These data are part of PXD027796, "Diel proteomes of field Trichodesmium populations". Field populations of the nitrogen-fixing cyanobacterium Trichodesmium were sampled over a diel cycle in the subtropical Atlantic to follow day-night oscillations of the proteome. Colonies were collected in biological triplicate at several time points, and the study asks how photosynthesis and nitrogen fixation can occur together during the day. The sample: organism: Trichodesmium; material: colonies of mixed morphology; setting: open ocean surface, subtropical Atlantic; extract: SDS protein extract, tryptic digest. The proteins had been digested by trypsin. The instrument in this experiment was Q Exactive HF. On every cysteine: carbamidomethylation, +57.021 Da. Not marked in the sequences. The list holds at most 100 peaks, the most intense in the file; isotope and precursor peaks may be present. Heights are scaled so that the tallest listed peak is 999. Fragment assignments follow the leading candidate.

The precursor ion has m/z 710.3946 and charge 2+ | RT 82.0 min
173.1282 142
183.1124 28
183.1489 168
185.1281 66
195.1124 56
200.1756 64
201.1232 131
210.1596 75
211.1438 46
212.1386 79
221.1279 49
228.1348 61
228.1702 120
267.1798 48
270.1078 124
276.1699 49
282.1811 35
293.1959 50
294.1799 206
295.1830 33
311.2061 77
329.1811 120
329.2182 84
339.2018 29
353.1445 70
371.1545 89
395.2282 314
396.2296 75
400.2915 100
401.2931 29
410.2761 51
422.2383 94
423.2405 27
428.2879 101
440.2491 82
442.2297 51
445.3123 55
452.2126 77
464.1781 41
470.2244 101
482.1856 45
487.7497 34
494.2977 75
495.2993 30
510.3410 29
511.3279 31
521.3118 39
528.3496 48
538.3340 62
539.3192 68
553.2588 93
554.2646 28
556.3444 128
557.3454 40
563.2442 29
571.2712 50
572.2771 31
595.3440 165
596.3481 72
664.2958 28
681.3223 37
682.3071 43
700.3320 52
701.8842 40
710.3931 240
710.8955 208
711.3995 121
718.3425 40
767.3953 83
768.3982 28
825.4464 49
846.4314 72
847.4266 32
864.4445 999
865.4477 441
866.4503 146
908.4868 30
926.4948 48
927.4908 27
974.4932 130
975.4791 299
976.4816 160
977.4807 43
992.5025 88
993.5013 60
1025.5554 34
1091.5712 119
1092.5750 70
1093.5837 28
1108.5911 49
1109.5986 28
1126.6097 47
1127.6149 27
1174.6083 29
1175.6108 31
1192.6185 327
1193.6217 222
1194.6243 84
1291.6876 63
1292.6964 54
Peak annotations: y2+ 294.1799, y3+ 395.2282, y4+ 494.2977, y5+ 595.3440, y7+ 767.3953, y8+ 864.4445, y9+ 992.5025, y10+ 1091.5712, y11+ 1192.6185, y12+ 1291.6876, b2+ 228.1702, b3+ 329.2182, b4+ 428.2879, b5+ 556.3444, b8+ 825.4464, b9+ 926.4948, b10+ 1025.5554, b11+ 1126.6097, y2-H2O+ 276.1699, y8-H2O+ 846.4314, y9-H2O+ 974.4932, y9-NH3+ 975.4791, y9-H2O++ 487.7497, y11-H2O+ 1174.6083, b2-H2O+ 210.1596, b2-NH3+ 211.1438, b3-H2O+ 311.2061, b4-H2O+ 410.2761, b5-H2O+ 538.3340, b5-NH3+ 539.3192, b9-H2O+ 908.4868, b11-H2O+ 1108.5911, a2+ 200.1756, a4+ 400.2915, a5+ 528.3496, prec-NH3++ 701.8842, prec++ 710.3931, int. VT-CO 173.1282, int. VT-H2O 183.1124, int. VT 201.1232, int. VQ 228.1348, int. PGD 270.1078, int. TVQ 329.1811, int. PGDT 371.1545, int. PGDTV 470.2244, int. PGDTVT 571.2712, y2+ 13C 295.1830, y3+ 13C 396.2296, a4+ 13C 401.2931, y4+ 13C 495.2993, b5+ 13C 557.3454, int. PGDTVT 13C 572.2771, y5+ 13C 596.3481, prec++ 13C 710.8955, prec++ 13C2 711.3995, y7+ 13C 768.3982, y8+ 13C 865.4477, y8+ 13C2 866.4503, b9+ 13C 927.4908, y9-NH3+ 13C 976.4816, y9-NH3+ 13C2 977.4807, y9+ 13C 993.5013, y10+ 13C 1092.5750, y10+ 13C2 1093.5837, b11-H2O+ 13C 1109.5986, b11+ 13C 1127.6149, y11-H2O+ 13C 1175.6108, y11+ 13C 1193.6217, y11+ 13C2 1194.6243, y12+ 13C 1292.6964
First choice: KVTVQPGDTVTFK
P(correct): 99%
Formula: C64H106N16O20
Monoisotopic mass: 1418.7769 Da
Mass error: -1.6 ppm
Bonds covered: 10 of 12
Stretches of unproven order: G7-D8, F12-K13